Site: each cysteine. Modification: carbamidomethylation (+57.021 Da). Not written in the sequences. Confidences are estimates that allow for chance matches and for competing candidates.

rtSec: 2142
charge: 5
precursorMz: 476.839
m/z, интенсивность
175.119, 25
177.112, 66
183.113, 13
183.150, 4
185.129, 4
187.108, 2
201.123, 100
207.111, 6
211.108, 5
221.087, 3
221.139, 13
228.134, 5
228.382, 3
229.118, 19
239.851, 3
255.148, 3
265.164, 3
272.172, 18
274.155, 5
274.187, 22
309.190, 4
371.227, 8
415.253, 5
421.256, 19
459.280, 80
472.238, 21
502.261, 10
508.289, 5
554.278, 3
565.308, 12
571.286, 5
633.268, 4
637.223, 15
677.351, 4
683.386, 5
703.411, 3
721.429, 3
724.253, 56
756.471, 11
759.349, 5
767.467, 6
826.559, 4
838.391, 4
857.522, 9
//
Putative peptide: LNMNLREDKHWSYGAGSFVR (90%)
Modifications: none
Calculated mass: 2379.1542 Da
From protein: M16 family peptidase (CCNA_02661, A0A0H3CB39)
Position in protein: 773-792
Species: Caulobacter vibrioides
Measured neutral mass: 2379.159 Da
Stretches of unproven order: L1-N2, M3-W11, S12-A15
Ions assigned:
175.119	y1
274.187	y2
472.238	y9++
421.256	y3
565.308	y5
508.289	y4
228.134	b2
211.108	b2-NH3
274.155	y5-H2O++

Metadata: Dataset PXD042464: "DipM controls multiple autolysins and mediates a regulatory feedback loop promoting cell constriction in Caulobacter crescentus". Taxon: Caulobacter vibrioides. Experimental condition: strain: NA1000 derivative; material: cells; extract: anti-FLAG co-immunoprecipitation after formaldehyde crosslinking. The peptides come from proteins digested with trypsin. Recorded with HCD fragmentation (instrument: Q Exactive Plus).